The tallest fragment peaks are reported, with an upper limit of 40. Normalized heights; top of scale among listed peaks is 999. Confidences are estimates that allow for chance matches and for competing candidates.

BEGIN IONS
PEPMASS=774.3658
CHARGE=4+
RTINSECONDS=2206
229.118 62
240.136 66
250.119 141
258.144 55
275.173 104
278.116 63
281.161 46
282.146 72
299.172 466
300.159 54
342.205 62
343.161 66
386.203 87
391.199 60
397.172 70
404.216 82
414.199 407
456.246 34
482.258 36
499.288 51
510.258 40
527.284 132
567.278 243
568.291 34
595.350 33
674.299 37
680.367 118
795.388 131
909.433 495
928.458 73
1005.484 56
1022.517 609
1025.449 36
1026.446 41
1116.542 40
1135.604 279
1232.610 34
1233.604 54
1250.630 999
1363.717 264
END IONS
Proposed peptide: NYISSLDYLNTLEVDSLEN(+0.98)HVHETC(+57.02)K (outside chance)
Annotated peaks: y5 at 674.30 | y8 +N(+0.98)HV at 1025.45 | b2 +NY at 278.12 | b3 +I at 391.20 | a2 at 250.12 | y8 iso1 at 1026.45

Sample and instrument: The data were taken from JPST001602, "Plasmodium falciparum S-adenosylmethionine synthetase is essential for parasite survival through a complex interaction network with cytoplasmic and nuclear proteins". For digestion, trypsin was used. Fragmentation used: HCD.